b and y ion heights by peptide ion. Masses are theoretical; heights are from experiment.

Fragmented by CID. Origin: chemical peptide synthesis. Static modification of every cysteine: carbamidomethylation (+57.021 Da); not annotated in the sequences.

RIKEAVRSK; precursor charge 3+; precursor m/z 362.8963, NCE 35
peak 147.113 16 y1
peak 199.647 9 b3++
peak 234.145 13 y2
peak 245.161 5 y4++
peak 264.169 65 b4++
peak 270.192 40 b2
peak 280.679 94 y5++
peak 299.687 37 b5++
peak 345.201 100 y6++
peak 349.221 22 b6++
peak 390.246 32 y3
peak 398.287 72 b3
peak 409.248 6 y7++
peak 427.272 31 b7++
peak 465.790 17 y8++
peak 470.788 47 b8++
peak 489.314 49 y4
peak 527.330 32 b4
peak 560.352 59 y5
peak 598.367 3 b5
peak 689.394 12 y6
peak 697.436 1 b6
peak 817.489 2 y7

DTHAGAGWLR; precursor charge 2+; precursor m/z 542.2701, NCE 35
peak 175.119 3 y1
peak 217.082 1 b2
peak 277.122 1 b6++
peak 288.203 1 y2
peak 354.141 27 b3
peak 398.672 2 b8++
peak 425.178 34 b4
peak 434.233 100 y8++
peak 455.214 1 b9++
peak 474.282 5 y3
peak 482.199 7 b5
peak 484.757 90 y9++
peak 531.304 18 y4
peak 553.237 8 b6
peak 602.341 10 y5
peak 610.258 2 b7
peak 659.362 81 y6
peak 730.399 63 y7
peak 796.337 3 b8
peak 867.458 2 y8
peak 909.421 4 b9
peak 968.506 1 y9

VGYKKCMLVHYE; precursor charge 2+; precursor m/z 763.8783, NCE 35
peak 311.124 12 y2
peak 320.160 4 b3
peak 396.191 3 y6++
peak 434.214 2 b7++
peak 448.183 39 y3
peak 448.255 39 b4
peak 476.207 2 y7++
peak 540.254 4 y8++
peak 540.291 4 b9++
peak 547.251 12 y4
peak 576.350 10 b5
peak 604.302 11 y9++
peak 608.820 77 b10++
peak 660.335 10 y5
peak 685.833 6 y10++
peak 690.352 100 b11++
peak 714.344 12 y11++
peak 736.381 12 b6
peak 791.376 7 y6
peak 867.422 9 b7
peak 951.406 23 y7
peak 980.506 22 b8
peak 1079.501 82 y8
peak 1079.574 82 b9
peak 1207.596 3 y9
peak 1216.633 9 b10
peak 1379.696 1 b11

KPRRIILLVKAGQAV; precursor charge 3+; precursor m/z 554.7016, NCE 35
peak 189.123 3 y2
peak 226.155 3 b2
peak 269.682 2 b4++
peak 287.171 1 y6++
peak 317.182 1 y3
peak 326.224 3 b5++
peak 374.203 4 y4
peak 382.256 5 b3
peak 382.766 5 b6++
peak 393.248 2 y8++
peak 439.308 12 b7++
peak 449.790 4 y9++
peak 495.850 48 b8++
peak 506.332 21 y10++
peak 538.357 18 b4
peak 545.385 100 b9++
peak 562.874 7 y11++
peak 573.336 2 y6
peak 609.432 22 b10++
peak 640.924 3 y12++
peak 644.951 23 b11++
peak 672.404 7 y7
peak 673.461 11 b12++
peak 737.491 28 b13++
peak 764.525 7 b6
peak 767.501 3 y14++
peak 773.009 10 b14++
peak 785.488 2 y8
peak 877.609 2 b7
peak 898.572 2 y9
peak 990.693 3 b8
peak 1011.656 1 y10
peak 1089.762 1 b9
peak 1124.740 1 y11

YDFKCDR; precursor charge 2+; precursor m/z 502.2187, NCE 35
peak 175.119 7 y1
peak 279.098 8 b2
peak 289.639 4 y4++
peak 290.146 4 y2
peak 363.174 100 y5++
peak 415.163 1 b6++
peak 420.687 14 y6++
peak 426.166 3 b3
peak 450.177 25 y3
peak 554.261 1 b4
peak 578.271 14 y4
peak 714.292 1 b5
peak 725.340 20 y5
peak 829.319 12 b6
peak 840.367 2 y6

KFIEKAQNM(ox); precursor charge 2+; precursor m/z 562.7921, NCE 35
peak 166.053 2 y1
peak 259.652 2 b4++
peak 276.171 13 b2
peak 280.096 15 y2
peak 359.218 1 b6++
peak 389.255 14 b3
peak 408.155 7 y3
peak 423.248 1 b7++
peak 425.210 3 y7++
peak 479.192 15 y4
peak 480.269 8 b8++
peak 498.745 4 y8++
peak 518.297 15 b4
peak 607.287 23 y5
peak 646.392 18 b5
peak 717.429 12 b6
peak 736.329 37 y6
peak 845.488 17 b7
peak 849.413 75 y7
peak 959.531 11 b8
peak 996.482 100 y8

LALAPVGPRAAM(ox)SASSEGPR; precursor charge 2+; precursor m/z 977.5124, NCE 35
peak 272.172 1 y2
peak 298.213 7 b3
peak 329.193 63 y3
peak 369.250 3 b4
peak 458.236 9 y4
peak 466.302 3 b5
peak 509.314 4 b11++
peak 540.243 1 y11++
peak 545.268 7 y5
peak 565.371 8 b6
peak 618.294 3 y12++
peak 622.392 8 b7
peak 626.348 2 b13++
peak 632.300 8 y6
peak 661.866 3 b14++
peak 666.820 10 y13++
peak 695.331 9 y14++
peak 703.337 21 y7
peak 705.382 1 b15++
peak 719.445 3 b8
peak 744.865 3 y15++
peak 790.369 12 y8
peak 793.391 16 y16++
peak 813.419 6 b17++
peak 828.910 6 y17++
peak 875.546 12 b9
peak 890.457 5 b19++
peak 920.970 7 y19++
peak 1008.441 6 y10
peak 1017.620 3 b11
peak 1079.479 10 y11
peak 1164.656 6 b12
peak 1235.580 1 y12
peak 1251.688 10 b13
peak 1322.725 6 b14
peak 1332.632 2 y13
peak 1389.654 1 y14
peak 1409.757 10 b15
peak 1488.722 1 y15
peak 1496.789 5 b16
peak 1585.775 1 y16
peak 1625.832 100 b17
peak 1682.853 8 b18
peak 1779.906 2 b19

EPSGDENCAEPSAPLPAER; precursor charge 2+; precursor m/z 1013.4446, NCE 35
peak 304.162 1 y2
peak 371.156 1 b4
peak 375.199 1 y3
peak 469.259 1 y9++
peak 472.251 17 y4
peak 486.183 1 b5
peak 569.299 1 y11++
peak 585.336 2 y5
peak 615.226 1 b6
peak 649.314 1 y12++
peak 682.388 29 y6
peak 706.335 1 y13++
peak 729.269 1 b7
peak 753.425 8 y7
peak 770.857 1 y14++
peak 828.370 1 y15++
peak 840.457 2 y8
peak 856.881 1 y16++
peak 889.299 1 b8
peak 900.397 1 y17++
peak 937.510 100 y9
peak 948.923 1 y18++
peak 960.336 3 b9
peak 1066.553 9 y10
peak 1089.379 18 b10
peak 1137.590 5 y11
peak 1186.432 1 b11
peak 1273.464 1 b12
peak 1297.620 3 y12
peak 1344.501 5 b13
peak 1411.663 3 y13
peak 1441.554 1 b14
peak 1540.706 1 y14
peak 1554.638 5 b15
peak 1655.733 1 y15
peak 1712.754 1 y16
peak 1722.728 1 b17
peak 1799.786 1 y17
peak 1851.770 1 b18

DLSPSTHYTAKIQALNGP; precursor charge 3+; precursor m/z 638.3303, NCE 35
peak 229.118 15 b2
peak 287.135 3 y3
peak 316.150 19 b3
peak 400.219 2 y4
peak 413.203 2 b4
peak 451.206 1 b8++
peak 456.269 3 y9++
peak 471.256 7 y5
peak 500.235 2 b5
peak 501.730 4 b9++
peak 537.249 8 b10++
peak 599.315 5 y6
peak 601.283 18 b6
peak 601.296 18 b11++
peak 657.838 9 b12++
peak 707.378 3 y13++
peak 712.399 1 y7
peak 721.867 37 b13++
peak 738.342 3 b7
peak 750.894 6 y14++
peak 757.386 31 b14++
peak 799.420 61 y15++
peak 813.928 93 b15++
peak 840.494 3 y8
peak 842.936 100 y16++
peak 870.949 65 b16++
peak 899.460 36 b17++
peak 899.478 36 y17++
peak 901.405 12 b8
peak 911.531 1 y9
peak 1002.453 3 b9
peak 1012.579 1 y10
peak 1073.490 6 b10
peak 1201.585 1 b11
peak 1312.701 1 y12
peak 1314.669 1 b12

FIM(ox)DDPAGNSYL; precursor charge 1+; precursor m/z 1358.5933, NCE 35
peak 382.197 1 y3
peak 408.195 1 b3
peak 496.240 1 y4
peak 523.222 2 b4
peak 553.262 1 y5
peak 624.299 1 y6
peak 638.249 11 b5
peak 721.352 98 y7
peak 735.302 2 b6
peak 806.339 39 b7
peak 836.378 13 y8
peak 863.360 22 b8
peak 951.405 7 y9
peak 977.403 48 b9
peak 1064.435 52 b10
peak 1098.441 23 y10
peak 1211.525 3 y11
peak 1227.499 100 b11

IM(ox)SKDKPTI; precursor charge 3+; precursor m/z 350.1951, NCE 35
peak 132.102 6 y1
peak 229.652 1 y4++
peak 233.150 1 y2
peak 238.631 4 b4++
peak 261.127 5 b2
peak 287.166 1 y5++
peak 296.144 5 b5++
peak 330.202 2 y3
peak 348.159 1 b3
peak 360.191 1 b6++
peak 394.729 19 y7++
peak 408.718 1 b7++
peak 458.297 3 y4
peak 459.242 40 b8++
peak 468.247 100 y8++
peak 476.254 1 b4
peak 573.324 4 y5
peak 591.281 1 b5
peak 701.419 1 y6
peak 719.376 1 b6
peak 788.451 1 y7

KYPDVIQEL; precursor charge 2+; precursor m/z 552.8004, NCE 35
peak 261.145 9 y2
peak 292.166 10 b2
peak 302.160 1 b5++
peak 358.703 3 b6++
peak 389.203 19 y3
peak 389.218 19 b3
peak 487.253 100 b8++
peak 502.287 21 y4
peak 504.245 8 b4
peak 601.356 2 y5
peak 603.314 25 b5
peak 716.383 33 y6
peak 716.398 33 b6
peak 813.435 16 y7
peak 844.456 52 b7
peak 973.499 14 b8
peak 976.499 1 y8